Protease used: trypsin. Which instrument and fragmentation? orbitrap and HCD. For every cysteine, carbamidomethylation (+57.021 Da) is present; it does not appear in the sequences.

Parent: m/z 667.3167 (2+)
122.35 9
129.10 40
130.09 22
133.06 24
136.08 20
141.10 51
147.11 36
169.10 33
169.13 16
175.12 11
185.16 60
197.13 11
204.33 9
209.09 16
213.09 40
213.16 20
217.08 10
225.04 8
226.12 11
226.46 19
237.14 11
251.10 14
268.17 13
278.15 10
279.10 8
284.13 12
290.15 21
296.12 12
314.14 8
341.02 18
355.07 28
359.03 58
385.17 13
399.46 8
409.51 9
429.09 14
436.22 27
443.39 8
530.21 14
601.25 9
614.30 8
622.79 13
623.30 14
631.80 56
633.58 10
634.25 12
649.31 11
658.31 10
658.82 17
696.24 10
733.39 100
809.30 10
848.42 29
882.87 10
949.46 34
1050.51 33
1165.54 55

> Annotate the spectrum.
{"y(7)": 733.39, "y(12)^2": 631.80, "y(11)": 1165.54, "a(2)": 141.10, "y(1)-H2O": 129.10, "internal-PD": 213.09, "y(1)": 147.11, "y(9)": 949.46, "y(10)": 1050.51, "b(2)": 169.10, "y(8)": 848.42, "y(4)": 436.22, "y(1)-NH3": 130.09, "prec-NH3^2": 658.82, "internal-PDTTD": 530.21, "y(12)-NH3^2": 623.30, "y(12)-H2O^2": 622.79, "b(4)": 385.17, "b(3)": 284.13, "internal-PDT-H2O": 296.12, "internal-DT": 217.08, "y(2)": 278.15, "prec-H2O^2": 658.31, "b(6)": 601.25, "internal-PDT": 314.14}

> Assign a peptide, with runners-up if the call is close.
APDTTDPTVSAMK, 99%

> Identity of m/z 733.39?
m/z 733.39 is labelled y(7), which refers to the last 7 residues (PTVSAMK), charge 1+.

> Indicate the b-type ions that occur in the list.
b2, b3, b4 and b6.

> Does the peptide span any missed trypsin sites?
None were missed.

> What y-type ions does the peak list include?
y1, y2, y4, y7, y8, y9, y10, y11 and y12.